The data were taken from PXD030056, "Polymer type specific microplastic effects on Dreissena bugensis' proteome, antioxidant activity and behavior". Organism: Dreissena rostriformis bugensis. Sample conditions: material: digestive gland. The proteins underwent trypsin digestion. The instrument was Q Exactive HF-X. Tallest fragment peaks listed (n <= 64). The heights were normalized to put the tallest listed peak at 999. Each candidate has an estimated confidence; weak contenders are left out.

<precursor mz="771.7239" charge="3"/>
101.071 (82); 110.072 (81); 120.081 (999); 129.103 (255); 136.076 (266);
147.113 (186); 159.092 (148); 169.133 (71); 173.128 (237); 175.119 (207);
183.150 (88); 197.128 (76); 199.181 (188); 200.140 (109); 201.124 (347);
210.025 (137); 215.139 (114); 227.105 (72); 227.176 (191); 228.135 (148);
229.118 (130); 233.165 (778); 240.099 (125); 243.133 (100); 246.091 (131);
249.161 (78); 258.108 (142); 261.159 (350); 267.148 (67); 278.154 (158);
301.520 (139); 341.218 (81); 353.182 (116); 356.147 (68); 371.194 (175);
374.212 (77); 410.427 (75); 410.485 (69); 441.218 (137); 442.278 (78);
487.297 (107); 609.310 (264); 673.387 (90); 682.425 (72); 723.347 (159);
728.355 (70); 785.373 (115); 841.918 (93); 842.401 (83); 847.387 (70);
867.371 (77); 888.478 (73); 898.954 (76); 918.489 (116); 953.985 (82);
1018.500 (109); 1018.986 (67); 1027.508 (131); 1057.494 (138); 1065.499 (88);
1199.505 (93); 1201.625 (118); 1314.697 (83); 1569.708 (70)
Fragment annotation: 147.11 -> y(1), 278.15 -> y(2), 441.22 -> y(3), 609.31 -> y(5), 723.35 -> y(6), 1065.50 -> y(9), 728.36 -> y(12)^2, 1569.71 -> y(13), 785.37 -> y(13)^2, 841.92 -> y(14)^2, 261.16 -> b(2), 1018.50 -> b(17)^2, 129.10 -> y(1)-18, 953.99 -> y(16)-17^2, 233.17 -> a(2), 199.18 -> LI-28 internal, 200.14 -> IN-28 internal, 215.14 -> LE-28 internal, 227.18 -> LI internal, 228.14 -> IN internal, 240.10 -> EQ-18 internal, 243.13 -> LE internal, 258.11 -> EQ internal, 341.22 -> LIN internal, 353.18 -> LEQ-18 internal, 371.19 -> LEQ internal, 101.07 -> immonium Q, 120.08 -> immonium F, 136.08 -> immonium Y
Assignment: FLEQLINFDKDNINPAYMK
Probability: 99%
Runners-up: none
Calculated monoisotopic mass: 2312.1511 Da; Mass error: -0.5 ppm; Share of listed intensity explained: 60%; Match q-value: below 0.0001; Observed mass: 2312.150 Da; Order taken from the database: F1-L2, E3-L5, F8-K10, D11-I13, P15-A16